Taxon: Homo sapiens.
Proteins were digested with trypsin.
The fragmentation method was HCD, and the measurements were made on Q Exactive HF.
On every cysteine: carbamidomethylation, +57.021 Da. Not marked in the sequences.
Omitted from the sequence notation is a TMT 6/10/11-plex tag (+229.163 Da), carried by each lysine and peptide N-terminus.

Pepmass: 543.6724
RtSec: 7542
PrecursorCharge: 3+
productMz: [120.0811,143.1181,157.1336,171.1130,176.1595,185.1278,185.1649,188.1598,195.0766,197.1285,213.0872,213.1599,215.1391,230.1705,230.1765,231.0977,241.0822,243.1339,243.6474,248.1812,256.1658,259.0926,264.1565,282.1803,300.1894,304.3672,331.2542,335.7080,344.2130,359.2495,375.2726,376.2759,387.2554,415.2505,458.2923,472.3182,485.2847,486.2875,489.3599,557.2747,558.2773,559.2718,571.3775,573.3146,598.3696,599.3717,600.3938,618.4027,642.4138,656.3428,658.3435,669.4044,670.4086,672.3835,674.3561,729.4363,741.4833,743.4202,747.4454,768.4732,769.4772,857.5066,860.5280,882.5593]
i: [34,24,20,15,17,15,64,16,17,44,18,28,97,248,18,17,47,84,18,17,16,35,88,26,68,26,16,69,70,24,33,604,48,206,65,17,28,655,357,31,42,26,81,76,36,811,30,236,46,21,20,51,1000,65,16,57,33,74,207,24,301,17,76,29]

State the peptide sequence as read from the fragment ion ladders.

For the precursor at m/z 543.6724 in charge state 3+, the neutral mass is 1627.995 Da.

In the y series, reading runs from the C-terminus and begins at water plus a proton (19.018):
y1 376.2759: +357.2581 = K(+229.16)
y2 489.3599: +113.0840 = L/I
y3 618.4027: +129.0428 = E
y4 747.4454: +129.0427 = E
y5 860.5280: +113.0826 = L/I
MH+ minus the last y ion: 768.47 = unidentified residues

b fragments, read from the N-terminus, starting with one proton (1.007):
b1 344.2130: +343.2057 = N with the terminal +229.16
b2 415.2505: +71.0375 = A
b3 486.2875: +71.0370 = A
b4 599.3717: +113.0842 = L/I
b5 670.4086: +71.0369 = A
b6 769.4772: +99.0686 = V
b7 882.5593: +113.0821 = L/I

Matched to NAAIAVLEELK, 1627.991 Da calc. Caveat: nothing in these steps tells L from I.

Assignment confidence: firm
Peak identities:
m/z 670.4086: b_5
m/z 599.3717: b_4
m/z 486.2875: b_3
m/z 376.2759: y_1
m/z 489.3599: y_2
m/z 769.4772: b_6
m/z 230.1705: tag ion
m/z 618.4027: y_3
m/z 747.4454: y_4
m/z 415.2505: b_2
m/z 215.1391: int(LE-28)
m/z 243.1339: int(LE)
m/z 571.3775: a_4
m/z 860.5280: y_5
m/z 344.2130: b_1
m/z 458.2923: a_3
m/z 185.1649: int(VL-28)
m/z 729.4363: y_4-18
m/z 387.2554: a_2
m/z 241.0822: int(EE-18)
m/z 642.4138: a_5
m/z 259.0926: int(EE)
m/z 741.4833: a_6
m/z 600.3938: y_3-18
m/z 882.5593: b_7
m/z 213.1599: int(VL)
m/z 359.2495: y_1-17
m/z 143.1181: int(AV-28)
m/z 157.1336: int(AI-28)
m/z 231.0977: int(EE-28)
m/z 256.1658: int(AAI)
m/z 185.1278: int(AI)
m/z 171.1130: int(AV)